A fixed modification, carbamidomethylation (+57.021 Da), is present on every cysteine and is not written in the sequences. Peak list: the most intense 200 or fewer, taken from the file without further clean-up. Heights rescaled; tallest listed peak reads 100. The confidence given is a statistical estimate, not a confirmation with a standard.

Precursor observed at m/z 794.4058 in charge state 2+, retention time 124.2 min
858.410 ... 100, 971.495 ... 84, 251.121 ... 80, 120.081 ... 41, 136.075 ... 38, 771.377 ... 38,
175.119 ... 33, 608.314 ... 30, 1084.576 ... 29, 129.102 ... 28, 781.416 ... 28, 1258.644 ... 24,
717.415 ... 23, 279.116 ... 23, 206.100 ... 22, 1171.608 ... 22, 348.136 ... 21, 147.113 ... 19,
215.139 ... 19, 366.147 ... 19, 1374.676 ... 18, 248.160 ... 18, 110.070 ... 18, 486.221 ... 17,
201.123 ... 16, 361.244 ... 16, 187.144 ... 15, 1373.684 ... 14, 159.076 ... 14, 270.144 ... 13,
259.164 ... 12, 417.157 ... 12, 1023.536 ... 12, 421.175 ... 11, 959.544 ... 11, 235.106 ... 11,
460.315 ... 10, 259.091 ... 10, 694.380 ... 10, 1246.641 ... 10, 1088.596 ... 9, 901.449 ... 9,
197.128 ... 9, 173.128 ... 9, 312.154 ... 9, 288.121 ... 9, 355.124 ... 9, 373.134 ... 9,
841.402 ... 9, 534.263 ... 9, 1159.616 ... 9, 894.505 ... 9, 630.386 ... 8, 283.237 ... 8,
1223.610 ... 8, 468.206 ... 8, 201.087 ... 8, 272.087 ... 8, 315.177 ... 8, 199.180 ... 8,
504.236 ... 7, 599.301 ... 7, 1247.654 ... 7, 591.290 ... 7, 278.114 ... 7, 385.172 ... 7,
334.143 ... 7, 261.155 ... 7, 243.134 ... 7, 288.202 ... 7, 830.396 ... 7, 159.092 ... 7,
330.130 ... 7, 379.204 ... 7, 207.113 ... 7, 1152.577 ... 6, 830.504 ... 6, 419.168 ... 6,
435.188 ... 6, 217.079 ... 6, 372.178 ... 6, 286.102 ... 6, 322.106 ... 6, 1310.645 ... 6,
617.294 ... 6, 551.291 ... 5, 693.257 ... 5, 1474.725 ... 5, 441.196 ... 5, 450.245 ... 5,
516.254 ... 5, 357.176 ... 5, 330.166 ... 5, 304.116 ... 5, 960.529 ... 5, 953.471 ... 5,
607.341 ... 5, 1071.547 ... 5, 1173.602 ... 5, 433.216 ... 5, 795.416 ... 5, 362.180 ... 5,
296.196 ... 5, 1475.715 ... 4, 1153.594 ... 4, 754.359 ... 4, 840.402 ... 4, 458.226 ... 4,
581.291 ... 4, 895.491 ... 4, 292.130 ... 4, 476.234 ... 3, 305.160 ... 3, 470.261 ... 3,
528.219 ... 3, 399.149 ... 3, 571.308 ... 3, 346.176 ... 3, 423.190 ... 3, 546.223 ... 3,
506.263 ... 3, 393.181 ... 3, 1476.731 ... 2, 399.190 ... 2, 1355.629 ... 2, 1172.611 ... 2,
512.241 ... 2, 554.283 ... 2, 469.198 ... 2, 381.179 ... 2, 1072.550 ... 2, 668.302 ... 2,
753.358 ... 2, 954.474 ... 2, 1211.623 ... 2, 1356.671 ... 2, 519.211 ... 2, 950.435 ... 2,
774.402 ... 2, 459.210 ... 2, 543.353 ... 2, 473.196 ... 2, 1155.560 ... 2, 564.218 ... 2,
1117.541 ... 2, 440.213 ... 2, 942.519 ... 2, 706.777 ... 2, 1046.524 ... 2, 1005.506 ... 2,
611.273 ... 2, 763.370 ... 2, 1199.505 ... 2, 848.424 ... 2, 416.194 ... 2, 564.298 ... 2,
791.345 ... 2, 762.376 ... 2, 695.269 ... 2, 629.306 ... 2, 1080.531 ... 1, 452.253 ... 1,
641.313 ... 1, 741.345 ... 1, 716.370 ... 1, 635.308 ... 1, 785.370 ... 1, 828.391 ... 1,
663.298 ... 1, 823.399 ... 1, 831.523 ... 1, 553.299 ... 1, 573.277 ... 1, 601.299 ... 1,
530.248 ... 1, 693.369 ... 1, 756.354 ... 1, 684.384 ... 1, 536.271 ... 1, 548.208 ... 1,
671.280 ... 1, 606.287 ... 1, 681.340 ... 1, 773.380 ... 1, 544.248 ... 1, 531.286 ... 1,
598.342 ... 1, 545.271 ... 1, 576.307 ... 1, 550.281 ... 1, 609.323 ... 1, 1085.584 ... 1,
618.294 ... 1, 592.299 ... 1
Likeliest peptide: ITDSSLLSYGTAGFR (very strong, 99%)
Mods: none; Elemental formula: C70H110N18O24; Precursor error: +1.9 ppm; Share of listed intensity explained: 40%; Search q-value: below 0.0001; Neutral mass: 1586.797 Da; Order not shown by the fragments: G13-F14
Interpreted peaks: 120.08 (F immonium); 136.08 (Y immonium); 159.08 (GT internal); 173.13 (SL-CO internal); 175.12 (y1); 187.14 (a2); 197.13 (b2-H2O); 201.12 (SL internal); 215.14 (b2); 286.10 (TDS-H2O internal); 304.12 (TDS internal); 305.16 (y2-NH3); 312.15 (b3-H2O); 330.17 (b3); 362.18 (y3-NH3); 379.20 (y3); 399.19 (b4-H2O); 433.22 (y4-NH3); 450.25 (y4); 486.22 (b5-H2O); 534.26 (y5-NH3); 551.29 (y5); 591.29 (y6-NH3); 599.30 (b6-H2O); 608.31 (y6); 754.36 (y7-NH3); 771.38 (y7); 840.40 (y8-H2O); 858.41 (y8); 971.50 (y9); 1084.58 (y10); 1085.58 (y10 iso1); 1153.59 (y11-H2O); 1171.61 (y11); 1172.61 (y11 iso1); 1258.64 (y12); 1474.73 (y14)
Likely co-fragmented peptide: MFSAEEISSM[Oxidation]VLTK (2+), giving 147.11 (y1); 248.16 (y2); 279.12 (b2); 361.24 (y3); 366.15 (b3); 460.32 (y4); 694.38 (y6); 695.27 (b6); 781.42 (y7); 1023.54 (y9); 1152.58 (y10); 1223.61 (y11); 1310.65 (y12)

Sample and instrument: The sample was sourced from Schistosoma mansoni. Recorded for this sample: material: male head; time: adult, 45 days after mouse infection; sex: male. The protein sample was treated with trypsin for digestion.